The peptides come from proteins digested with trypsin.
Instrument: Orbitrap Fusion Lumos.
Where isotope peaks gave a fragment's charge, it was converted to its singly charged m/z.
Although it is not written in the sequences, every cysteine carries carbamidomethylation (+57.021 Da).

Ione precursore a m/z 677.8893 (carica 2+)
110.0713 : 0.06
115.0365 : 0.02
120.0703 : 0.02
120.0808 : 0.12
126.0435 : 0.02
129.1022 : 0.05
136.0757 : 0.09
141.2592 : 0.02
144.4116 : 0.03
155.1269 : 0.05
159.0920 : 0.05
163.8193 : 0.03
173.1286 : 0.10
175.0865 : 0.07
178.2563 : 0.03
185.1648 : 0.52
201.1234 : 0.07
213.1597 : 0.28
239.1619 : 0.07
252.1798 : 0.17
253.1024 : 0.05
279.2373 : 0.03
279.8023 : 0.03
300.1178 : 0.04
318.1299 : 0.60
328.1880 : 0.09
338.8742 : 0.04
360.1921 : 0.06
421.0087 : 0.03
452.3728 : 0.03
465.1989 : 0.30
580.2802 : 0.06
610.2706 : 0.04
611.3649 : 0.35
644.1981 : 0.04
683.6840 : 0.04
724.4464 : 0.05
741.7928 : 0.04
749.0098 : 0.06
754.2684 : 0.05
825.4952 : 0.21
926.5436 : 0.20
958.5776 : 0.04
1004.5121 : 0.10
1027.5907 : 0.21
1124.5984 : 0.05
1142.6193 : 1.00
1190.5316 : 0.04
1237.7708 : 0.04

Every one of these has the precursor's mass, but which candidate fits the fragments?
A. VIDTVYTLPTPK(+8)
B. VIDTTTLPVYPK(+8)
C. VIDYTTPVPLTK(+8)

Pick B, VIDTTTLPVYPK(+8).

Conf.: near certain
Assigned peaks: immonium Y at 136.0757, y1 at 155.1269, a2 at 185.1648, b2 at 213.1597, y2 at 252.1798, DTT-H2O internal at 300.1178, DTT internal at 318.1299, b3 at 328.1880, PVY internal at 360.1921, y5 at 611.3649, y6 at 724.4464, y7 at 825.4952, y8 at 926.5436, y9 at 1027.5907, y10-H2O at 1124.5984, y10 at 1142.6193